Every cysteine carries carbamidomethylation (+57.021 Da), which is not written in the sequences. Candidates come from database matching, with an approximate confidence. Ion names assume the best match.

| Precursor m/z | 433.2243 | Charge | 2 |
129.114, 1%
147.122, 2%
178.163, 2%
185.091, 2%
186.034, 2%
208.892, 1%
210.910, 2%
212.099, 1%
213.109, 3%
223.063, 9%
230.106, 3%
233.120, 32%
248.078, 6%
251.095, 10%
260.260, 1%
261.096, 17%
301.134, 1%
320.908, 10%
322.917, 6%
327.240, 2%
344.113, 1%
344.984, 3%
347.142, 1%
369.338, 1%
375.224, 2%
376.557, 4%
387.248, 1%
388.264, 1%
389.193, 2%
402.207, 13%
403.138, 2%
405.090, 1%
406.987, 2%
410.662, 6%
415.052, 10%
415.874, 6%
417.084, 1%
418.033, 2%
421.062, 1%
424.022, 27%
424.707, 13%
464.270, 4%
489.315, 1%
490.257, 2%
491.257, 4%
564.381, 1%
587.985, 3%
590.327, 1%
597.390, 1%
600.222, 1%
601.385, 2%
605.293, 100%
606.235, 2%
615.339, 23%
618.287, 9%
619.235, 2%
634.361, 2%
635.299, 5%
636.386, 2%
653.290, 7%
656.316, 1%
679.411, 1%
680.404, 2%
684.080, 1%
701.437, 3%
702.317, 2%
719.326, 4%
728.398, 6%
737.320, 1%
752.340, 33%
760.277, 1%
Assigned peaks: 491.257 y4, 605.293 y5 +N, 752.340 y6 +F, 618.287 b5, 719.326 b6 +T, 702.317 b6-NH3, 424.707 precursor-NH3(2+)
Best candidate: IFNNETK (prob. 0.98)
Formula: C38H60N10O13
Error: -0.1 ppm
Share of listed intensity explained: 37%
Bond coverage: 5 of 6
Source protein: Putative tRNA-binding protein YtpR (ytpR, O34943)
Position in protein: 37-43
Protein's organism: Bacillus subtilis
Residues whose order the peaks leave open: N4-E5

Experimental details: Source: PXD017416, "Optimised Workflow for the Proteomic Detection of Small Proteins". Sample origin: Bacillus subtilis subsp. subtilis str. 168. Sample conditions: strain: 168 trp+; material: cells; extract: trypsin digest; method: LTQ Orbitrap Elite, CID. Digestion protease: trypsin. MS/MS fragmentation: CID.